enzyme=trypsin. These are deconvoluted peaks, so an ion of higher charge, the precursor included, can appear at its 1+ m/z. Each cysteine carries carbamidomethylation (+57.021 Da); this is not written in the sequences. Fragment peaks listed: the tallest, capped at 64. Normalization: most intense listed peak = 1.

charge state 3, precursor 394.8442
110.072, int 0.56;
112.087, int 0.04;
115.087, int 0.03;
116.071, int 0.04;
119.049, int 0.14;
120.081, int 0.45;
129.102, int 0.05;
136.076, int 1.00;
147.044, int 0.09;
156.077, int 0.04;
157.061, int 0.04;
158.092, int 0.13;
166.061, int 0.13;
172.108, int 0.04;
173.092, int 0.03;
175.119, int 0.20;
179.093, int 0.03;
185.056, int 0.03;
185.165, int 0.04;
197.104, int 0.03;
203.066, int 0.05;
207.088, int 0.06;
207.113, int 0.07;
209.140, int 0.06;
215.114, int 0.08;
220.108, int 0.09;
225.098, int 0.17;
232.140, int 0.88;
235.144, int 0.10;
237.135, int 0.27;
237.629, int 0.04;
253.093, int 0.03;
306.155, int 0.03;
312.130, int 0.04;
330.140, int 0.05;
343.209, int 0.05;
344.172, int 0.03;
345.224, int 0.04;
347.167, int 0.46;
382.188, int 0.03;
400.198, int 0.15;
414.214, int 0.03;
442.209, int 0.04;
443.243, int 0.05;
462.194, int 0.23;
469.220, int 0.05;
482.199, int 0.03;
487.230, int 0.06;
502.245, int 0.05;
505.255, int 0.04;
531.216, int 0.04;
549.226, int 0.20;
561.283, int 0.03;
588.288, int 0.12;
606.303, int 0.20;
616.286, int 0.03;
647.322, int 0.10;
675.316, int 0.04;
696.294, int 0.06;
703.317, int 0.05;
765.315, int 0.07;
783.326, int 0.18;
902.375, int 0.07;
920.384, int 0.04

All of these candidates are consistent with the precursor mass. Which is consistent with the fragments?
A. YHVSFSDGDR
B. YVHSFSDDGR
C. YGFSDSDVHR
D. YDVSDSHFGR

The answer is B.

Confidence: 0.99
Annotation: 136.076 [imm Y], 232.140 [y2], 110.072 [imm H], 347.167 [y3], 120.081 [imm F], 237.135 [int. VH], 462.194 [y4], 175.119 [y1], 549.226 [y5], 783.326 [y7], 225.098 [int. HS], 400.198 [b3], 158.092 [y1-NH3], 235.144 [a2], 215.114 [y2-NH3], 902.375 [y8-H2O], 765.315 [y7-H2O], 207.088 [int. HS-H2O], 487.230 [b4], 696.294 [y6], 209.140 [int. VH-CO], 703.317 [b6-H2O], 330.140 [y3-NH3], 469.220 [b4-H2O], 203.066 [int. SD], 920.384 [y8], 531.216 [y5-H2O], 112.087 [imm R-NH3], 197.104 [int. HS-CO], 382.188 [b3-H2O], 616.286 [b5-H2O], 185.056 [int. SD-H2O]